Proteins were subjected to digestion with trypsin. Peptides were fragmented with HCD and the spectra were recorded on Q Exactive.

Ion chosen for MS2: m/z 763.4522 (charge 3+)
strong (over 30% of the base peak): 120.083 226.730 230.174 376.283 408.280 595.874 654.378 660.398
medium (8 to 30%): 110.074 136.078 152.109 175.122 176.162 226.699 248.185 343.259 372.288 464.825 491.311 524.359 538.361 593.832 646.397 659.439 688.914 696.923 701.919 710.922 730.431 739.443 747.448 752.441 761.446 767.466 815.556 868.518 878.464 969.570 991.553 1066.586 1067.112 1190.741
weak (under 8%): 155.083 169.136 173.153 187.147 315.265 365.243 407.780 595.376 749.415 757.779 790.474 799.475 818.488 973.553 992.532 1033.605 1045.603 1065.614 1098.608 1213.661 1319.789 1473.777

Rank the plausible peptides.
[+229.1629]-LK[+229.1629]DLFDETTLYDK[+229.1629]
Probability correct: 99%

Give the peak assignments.
230.174 is cleaved tag, 408.280 is b3^2, 376.283 is y1, 595.874 is b6^2, 654.378 is y3, 660.398 is b7^2, 120.083 is imm(F), 491.311 is y2, 136.078 is imm(Y), 767.466 is y4, 752.441 is b9-H2O^2, 710.922 is b8^2, 868.518 is y5, 761.446 is b9^2, 464.825 is b4^2, 969.570 is y6, 701.919 is b8-H2O^2, 343.259 is b1, 538.361 is b5^2, 1190.741 is b6, 815.556 is b3, 1098.608 is y7, 1319.789 is b7, 315.265 is a1, 973.553 is y12^2, 757.779 is precursor-NH3^3

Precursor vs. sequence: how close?
Expected m/z 763.4379; deviation +18.7 ppm.

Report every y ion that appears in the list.
y1, y2, y3, y4, y5, y6, y7 and y12.

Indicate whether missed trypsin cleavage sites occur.
1 skipped, after K2.

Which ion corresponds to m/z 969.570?
The peak at m/z 969.570 is the ion y6, which here means the last 6 residues (TTLYDK), charge 1+.